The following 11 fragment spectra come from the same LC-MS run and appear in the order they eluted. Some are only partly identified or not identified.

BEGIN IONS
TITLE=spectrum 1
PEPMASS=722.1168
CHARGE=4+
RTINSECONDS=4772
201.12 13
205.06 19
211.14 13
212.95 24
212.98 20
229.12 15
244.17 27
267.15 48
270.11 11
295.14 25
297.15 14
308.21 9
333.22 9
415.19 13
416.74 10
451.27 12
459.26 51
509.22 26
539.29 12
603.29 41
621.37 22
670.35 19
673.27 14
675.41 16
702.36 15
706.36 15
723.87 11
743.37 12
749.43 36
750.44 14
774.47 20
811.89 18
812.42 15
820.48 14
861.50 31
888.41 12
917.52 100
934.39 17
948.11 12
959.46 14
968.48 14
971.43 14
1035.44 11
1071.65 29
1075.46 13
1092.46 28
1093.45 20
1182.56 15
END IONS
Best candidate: GM[Oxidation]EPGSSPLTTHVLDTASGLPAQGLYLR with an M+1 precursor 55%; GMEP[Oxidation]GSSPLTTHVLDTASGLPAQGLYLR with an M+1 precursor 5%
The fragments leave the site open.
Measured neutral mass: 2884.438 Da (M+1 peak)
Fragment matches for the first candidate: 917.52 is y8, 459.26 is y8^2, 749.43 is y6, 621.37 is y5, 205.06 is b2, 820.48 is y7, 297.15 is int PAQ, 451.27 is y3

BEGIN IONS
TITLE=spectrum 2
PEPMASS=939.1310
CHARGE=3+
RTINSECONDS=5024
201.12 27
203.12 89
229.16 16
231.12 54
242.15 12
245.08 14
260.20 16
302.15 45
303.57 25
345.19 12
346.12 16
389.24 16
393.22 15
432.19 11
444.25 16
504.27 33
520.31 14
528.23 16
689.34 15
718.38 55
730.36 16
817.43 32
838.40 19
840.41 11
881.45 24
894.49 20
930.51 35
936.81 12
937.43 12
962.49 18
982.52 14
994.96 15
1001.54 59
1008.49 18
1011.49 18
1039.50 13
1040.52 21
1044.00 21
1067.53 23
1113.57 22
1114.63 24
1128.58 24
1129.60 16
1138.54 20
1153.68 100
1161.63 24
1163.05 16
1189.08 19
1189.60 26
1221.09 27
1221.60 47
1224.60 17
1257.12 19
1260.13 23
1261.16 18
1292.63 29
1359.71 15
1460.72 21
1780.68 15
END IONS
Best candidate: VMAAGGLQVLGHM[Oxidation]HQEVYQIMDEIK with an M+2 precursor 70%; VMAAGGLQ[Deamidated]VLGHM[Oxidation]HQEVYQIMDEIK with an M+1 precursor 10%
A deamidated peptide is hard to tell from a heavier isotope of the unmodified one.
Measured neutral mass: 2814.371 Da (M+2 peak)
Fragment matches for the first candidate: 203.12 is a2, 231.12 is b2, 1221.60 is y21^2+i, 302.15 is b3, 504.27 is y4, 1221.09 is y21^2, 838.40 is b16^2, 389.24 is y3, 260.20 is y2, 689.34 is y11-H2O^2, 1039.50 is y8, 937.43 is y15^2

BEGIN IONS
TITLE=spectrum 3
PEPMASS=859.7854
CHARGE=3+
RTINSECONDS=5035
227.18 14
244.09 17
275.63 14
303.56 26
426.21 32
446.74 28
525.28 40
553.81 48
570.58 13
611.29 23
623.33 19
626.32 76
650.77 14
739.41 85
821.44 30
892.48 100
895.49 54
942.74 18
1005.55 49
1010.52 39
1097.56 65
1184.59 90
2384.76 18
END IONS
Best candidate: IPADVDPLAITSSLSSDGVLTVN[Ammonia-loss]GPR 35%
Measured neutral mass: 2576.334 Da
Fragment matches: 892.48 is b9, 1184.59 is y12, 739.41 is y7, 626.32 is y6, 1097.56 is y11, 895.49 is y9, 1005.55 is b10, 525.28 is y5, 1010.52 is y10, 426.21 is y4, 821.44 is b8

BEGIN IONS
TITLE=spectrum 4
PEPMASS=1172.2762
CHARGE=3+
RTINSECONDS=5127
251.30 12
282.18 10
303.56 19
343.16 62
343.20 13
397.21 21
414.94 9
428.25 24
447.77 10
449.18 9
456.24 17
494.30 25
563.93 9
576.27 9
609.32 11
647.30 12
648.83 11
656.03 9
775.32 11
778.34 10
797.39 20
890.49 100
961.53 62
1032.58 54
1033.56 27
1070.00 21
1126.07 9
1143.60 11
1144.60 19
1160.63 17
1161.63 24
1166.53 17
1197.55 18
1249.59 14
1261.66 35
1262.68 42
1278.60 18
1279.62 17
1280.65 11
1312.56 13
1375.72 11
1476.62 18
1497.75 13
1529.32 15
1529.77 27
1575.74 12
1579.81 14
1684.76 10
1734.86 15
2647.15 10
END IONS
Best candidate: LDNLPQFC[Propionamide]GPHIDVISLGM[Oxidation]LTQAAPALDFSLK with an M+3 precursor 85%
Modified residues: propionamide on C8 and oxidation on M19; Calculated mass: 3510.7891 Da; From protein: Nicotinate-nucleotide pyrophosphorylase [carboxylating] (QPRT, Q3T063); Measured neutral mass: 3513.807 Da (M+3 peak)
Fragment matches: 890.49 is y8, 961.53 is y9, 343.16 is b3, 1032.58 is y10, 1262.68 is y12+i, 1261.66 is y12, 494.30 is y4, 428.25 is a4, 1161.63 is y11+i, 397.21 is int PALD, 1144.60 is y11-NH3+i, 456.24 is b4, 1160.63 is y11, 647.30 is b11^2, 1143.60 is y11-NH3, 609.32 is y5, 1126.07 is b20^2

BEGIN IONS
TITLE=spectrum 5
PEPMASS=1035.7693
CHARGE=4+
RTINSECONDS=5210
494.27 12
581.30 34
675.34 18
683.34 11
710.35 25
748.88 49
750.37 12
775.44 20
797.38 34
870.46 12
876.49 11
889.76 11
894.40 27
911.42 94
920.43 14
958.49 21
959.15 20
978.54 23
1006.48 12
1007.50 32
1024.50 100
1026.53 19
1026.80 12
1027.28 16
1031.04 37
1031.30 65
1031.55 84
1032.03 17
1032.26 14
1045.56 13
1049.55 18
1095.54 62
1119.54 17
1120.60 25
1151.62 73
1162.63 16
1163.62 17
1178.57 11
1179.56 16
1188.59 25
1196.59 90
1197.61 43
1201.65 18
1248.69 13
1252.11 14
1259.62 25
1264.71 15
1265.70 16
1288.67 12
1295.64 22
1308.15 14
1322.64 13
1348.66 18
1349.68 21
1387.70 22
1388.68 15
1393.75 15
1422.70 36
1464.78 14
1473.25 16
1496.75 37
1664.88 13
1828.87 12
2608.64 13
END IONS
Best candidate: AALPSHVVTMLDNFPTN[Deamidated]LHPMSQLSAAVTALNSESTFAR 40%; AALPSHVVTMLDNFPTNLHPMSQLSAAVTALNSESTFAR with an M+1 precursor 25%; AALPSHVVTMLDNFPTNLHPMSQ[Deamidated]LSAAVTALNSESTFAR 15%
Measured neutral mass: 4139.048 Da
Fragment matches for the first candidate: 1024.50 is y9, 911.42 is y8, 1196.59 is y11, 1095.54 is y10, 748.88 is b14^2, 1496.75 is b14, 797.38 is y7, 581.30 is y5, 1007.50 is y28^3, 894.40 is y8-NH3, 1120.60 is b11, 1188.59 is y33^3, 710.35 is y6, 1387.70 is b26^2, 1295.64 is y12, 1349.68 is b13, 775.44 is b8, 675.34 is b13^2, 1032.03 is y20-H2O^2, 1179.56 is y11-NH3, 1252.11 is b23^2, 1322.64 is y25^2, 1006.48 is y9-H2O, 494.27 is y4, 1178.57 is y11-H2O, 876.49 is b9

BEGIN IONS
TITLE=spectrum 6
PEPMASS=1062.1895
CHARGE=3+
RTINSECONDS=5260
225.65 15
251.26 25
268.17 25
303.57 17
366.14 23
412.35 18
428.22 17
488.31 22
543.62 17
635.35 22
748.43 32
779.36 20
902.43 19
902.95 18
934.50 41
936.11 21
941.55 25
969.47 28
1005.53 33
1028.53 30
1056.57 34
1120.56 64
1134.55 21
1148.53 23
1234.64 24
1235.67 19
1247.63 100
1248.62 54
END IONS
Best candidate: VPVAEGLEHSDLPDGTGEFLDAWLM[Oxidation]LVEK with an M+1 precursor 90%
Modified residues: oxidation on M25; Calculated mass: 3182.5482 Da; From protein: E3 ubiquitin-protein ligase HUWE1 (HUWE1, A0AAA9SGA6); Measured neutral mass: 3183.547 Da (M+1 peak)
Fragment matches: 1247.63 is b12, 1120.56 is y9, 934.50 is y7, 1005.53 is y8, 748.43 is y6, 941.55 is y8-CH4SO, 268.17 is int PVA, 635.35 is y5, 488.31 is y4, 1134.55 is b11, 902.43 is b18^2

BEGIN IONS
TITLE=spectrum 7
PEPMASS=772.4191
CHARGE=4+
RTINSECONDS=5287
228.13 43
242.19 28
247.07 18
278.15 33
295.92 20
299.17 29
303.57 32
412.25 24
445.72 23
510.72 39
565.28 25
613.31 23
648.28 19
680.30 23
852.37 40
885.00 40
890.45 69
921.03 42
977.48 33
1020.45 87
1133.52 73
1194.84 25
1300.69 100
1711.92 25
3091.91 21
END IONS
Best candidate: IHQSFYDELLAGGILKPLISPIDGMVMK with an M+1 precursor 90%
Modified residues: none; Calculated mass: 3084.6392 Da; From protein: Renalase, FAD dependent amine oxidase (RNLS, A0AAA9T0V9); Measured neutral mass: 3085.647 Da (M+1 peak)
Fragment matches: 1300.69 is y12, 1020.45 is b8, 1133.52 is b9, 890.45 is y8, 228.13 is int GGI, 885.00 is y17^2, 510.72 is b8^2, 278.15 is y2, 977.48 is y9, 299.17 is int LAGG, 242.19 is int LK, 565.28 is y5, 445.72 is y8^2, 680.30 is y6, 613.31 is b5

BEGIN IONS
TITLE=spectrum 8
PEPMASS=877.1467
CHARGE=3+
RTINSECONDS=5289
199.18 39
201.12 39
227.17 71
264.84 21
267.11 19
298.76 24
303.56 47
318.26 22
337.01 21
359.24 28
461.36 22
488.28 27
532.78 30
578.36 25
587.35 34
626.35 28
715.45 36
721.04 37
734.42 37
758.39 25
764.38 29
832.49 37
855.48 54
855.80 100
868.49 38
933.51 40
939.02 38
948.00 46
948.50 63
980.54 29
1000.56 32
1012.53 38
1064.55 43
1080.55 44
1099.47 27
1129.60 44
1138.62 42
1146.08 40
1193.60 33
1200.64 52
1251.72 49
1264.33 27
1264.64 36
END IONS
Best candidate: LLIEHQGISFLLAEMAM[Oxidation]KVELAR with an M+1 precursor 98%
Modified residues: oxidation on M17; Calculated mass: 2627.4179 Da; From protein: Medium-chain specific acyl-CoA dehydrogenase, mitochondrial (ACADM, Q3SZB4); Measured neutral mass: 2628.418 Da (M+1 peak)
Fragment matches: 227.17 is b2, 948.50 is y17^2+i, 1200.64 is y11-CH4SO, 1251.72 is b11, 948.00 is y17^2, 1129.60 is y10-CH4SO, 1080.55 is y19^2, 1064.55 is y9, 1138.62 is b10, 933.51 is y8, 201.12 is int IS, 199.18 is a2, 1012.53 is b18-H2O^2, 734.42 is b6, 1264.64 is y11, 715.45 is y6, 587.35 is y5, 1193.60 is y10, 1000.56 is y9-CH4SO, 532.78 is y9^2, 359.24 is y3, 626.35 is b11^2, 488.28 is y4

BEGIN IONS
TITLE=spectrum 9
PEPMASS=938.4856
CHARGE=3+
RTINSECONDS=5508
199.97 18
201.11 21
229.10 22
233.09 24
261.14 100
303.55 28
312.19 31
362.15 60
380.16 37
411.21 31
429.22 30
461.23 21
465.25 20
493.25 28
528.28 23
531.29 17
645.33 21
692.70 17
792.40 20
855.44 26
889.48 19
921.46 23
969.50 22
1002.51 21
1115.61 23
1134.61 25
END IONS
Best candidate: MTFLPTMVVLSTMMLPLTPM[Oxidation]LSVLE with an M+2 precursor 35%; MTFLPTMVVLSTMM[Oxidation]LPLTPMLSVLE with an M+2 precursor 25%; MTFLPTMVVLSTM[Oxidation]MLPLTPMLSVLE with an M+2 precursor 20%; MTFLPTMVVLSTMMLP[Oxidation]LTPMLSVLE with an M+2 precursor 5%
The fragments leave the site open.
Measured neutral mass: 2812.435 Da (M+2 peak)
Fragment matches for the first candidate: 261.14 is y2, 362.15 is b3-H2O, 380.16 is b3, 312.19 is int LPT, 429.22 is int PTMV, 493.25 is b4, 233.09 is b2, 921.46 is b8, 1115.61 is y10, 1002.51 is b9-H2O, 465.25 is a4

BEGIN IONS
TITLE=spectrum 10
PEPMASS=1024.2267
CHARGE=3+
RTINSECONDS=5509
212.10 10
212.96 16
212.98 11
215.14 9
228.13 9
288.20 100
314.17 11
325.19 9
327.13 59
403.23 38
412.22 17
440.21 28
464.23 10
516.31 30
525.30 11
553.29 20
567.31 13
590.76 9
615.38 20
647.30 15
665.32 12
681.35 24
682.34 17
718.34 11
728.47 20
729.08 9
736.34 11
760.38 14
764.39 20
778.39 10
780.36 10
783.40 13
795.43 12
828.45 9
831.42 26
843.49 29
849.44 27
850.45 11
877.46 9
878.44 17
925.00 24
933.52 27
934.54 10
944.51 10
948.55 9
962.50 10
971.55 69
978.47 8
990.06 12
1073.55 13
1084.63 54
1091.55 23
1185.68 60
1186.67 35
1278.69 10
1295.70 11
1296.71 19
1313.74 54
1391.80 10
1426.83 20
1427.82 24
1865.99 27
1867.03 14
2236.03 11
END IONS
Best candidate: LTYESLAALEIPNDLLQTIQDLVLDLR with an M+1 precursor 95%
Modified residues: none; Calculated mass: 3068.6645 Da; From protein: Exocyst complex component 2 (EXOC2, E1BDW9); Measured neutral mass: 3069.658 Da (M+1 peak)
Fragment matches: 288.20 is y2, 971.55 is y8, 1185.68 is y10, 327.13 is int PND, 1084.63 is y9, 1313.74 is y11, 403.23 is y3, 516.31 is y4, 843.49 is y7, 440.21 is int IPND, 933.52 is y16^2, 849.44 is b8, 831.42 is b8-H2O, 681.35 is int PNDLLQ, 925.00 is y16-NH3^2, 1091.55 is b10, 728.47 is y6, 615.38 is y5, 1426.83 is y12, 553.29 is int PNDLL, 1296.71 is y11-NH3, 760.38 is b7-H2O, 1073.55 is b10-H2O, 990.06 is y17^2, 314.17 is int ALE, 778.39 is b7, 212.10 is int PN, 962.50 is b9, 944.51 is b9-H2O, 325.19 is int IPN, 215.14 is b2

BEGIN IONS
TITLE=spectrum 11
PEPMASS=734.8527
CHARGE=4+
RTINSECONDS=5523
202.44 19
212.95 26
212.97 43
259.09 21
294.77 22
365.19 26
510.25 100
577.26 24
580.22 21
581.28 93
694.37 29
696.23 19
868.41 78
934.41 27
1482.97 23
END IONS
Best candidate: AAFDTAIDEVLEEFSTDIVC[Propionamide]LAGFMR with an M+2 precursor 60%
Measured neutral mass: 2935.382 Da (M+2 peak)
Fragment matches: 510.25 is y4, 581.28 is y5, 868.41 is y7, 694.37 is y6, 934.41 is b9, 577.26 is b6, 259.09 is int EE

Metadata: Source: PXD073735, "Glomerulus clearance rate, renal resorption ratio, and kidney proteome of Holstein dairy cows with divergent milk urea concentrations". The material is from Bos taurus. Sample conditions: strain: German Holstein; material: kidney cortex and medulla; medium: total mixed ration, 15% crude protein. Protease used: trypsin. Data acquired on Q Exactive HF.